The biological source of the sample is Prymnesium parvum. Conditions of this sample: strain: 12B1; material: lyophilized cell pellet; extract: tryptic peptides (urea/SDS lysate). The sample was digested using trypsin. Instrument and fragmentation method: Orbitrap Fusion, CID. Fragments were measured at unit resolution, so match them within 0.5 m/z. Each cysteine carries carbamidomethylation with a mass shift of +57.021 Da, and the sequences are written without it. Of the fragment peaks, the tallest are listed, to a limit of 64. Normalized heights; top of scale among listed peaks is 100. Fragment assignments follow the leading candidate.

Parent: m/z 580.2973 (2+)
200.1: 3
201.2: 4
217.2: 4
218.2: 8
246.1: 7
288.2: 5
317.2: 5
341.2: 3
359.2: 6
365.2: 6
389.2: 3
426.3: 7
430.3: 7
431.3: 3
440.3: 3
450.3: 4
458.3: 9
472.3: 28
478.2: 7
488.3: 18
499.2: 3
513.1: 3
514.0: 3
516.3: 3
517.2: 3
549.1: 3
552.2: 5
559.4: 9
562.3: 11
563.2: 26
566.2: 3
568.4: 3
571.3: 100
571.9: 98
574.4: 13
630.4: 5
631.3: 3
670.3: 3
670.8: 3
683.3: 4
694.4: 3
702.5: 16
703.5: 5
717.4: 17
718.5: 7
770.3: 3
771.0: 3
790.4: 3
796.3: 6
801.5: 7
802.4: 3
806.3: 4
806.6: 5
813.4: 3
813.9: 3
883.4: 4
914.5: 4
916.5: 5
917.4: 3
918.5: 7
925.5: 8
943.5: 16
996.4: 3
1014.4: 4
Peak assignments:
y3 +LEK 389.2
y5 +GQ 574.4
y6 +Q 702.5
y7 +V 801.5
y9 +AA 943.5
y9 2+ 472.3
b2 +TD 217.2
b3 +A 288.2
b4 +A 359.2
b5 +V 458.3
y9-H2O 925.5
b4-H2O 341.2
b5-H2O 440.3
b6-H2O 568.4
a5 430.3
precursor-H2O 2+ 571.3
y6 isotope 703.5
y7 isotope 802.4
Sequence: TDAAVQGQLEK
Conf.: 99%
Alternative assignments: none
Elemental formula: C48H82N14O19; Monoisotopic mass: 1158.5881 Da; Share of listed intensity explained: 41%; Protein: Uncharacterized protein (AB1Y20_016149, A0AB34K531); Species: Prymnesium parvum; Neutral mass: 1158.580 Da; Order not shown by the fragments: T1-D2, G7-Q8, L9-K11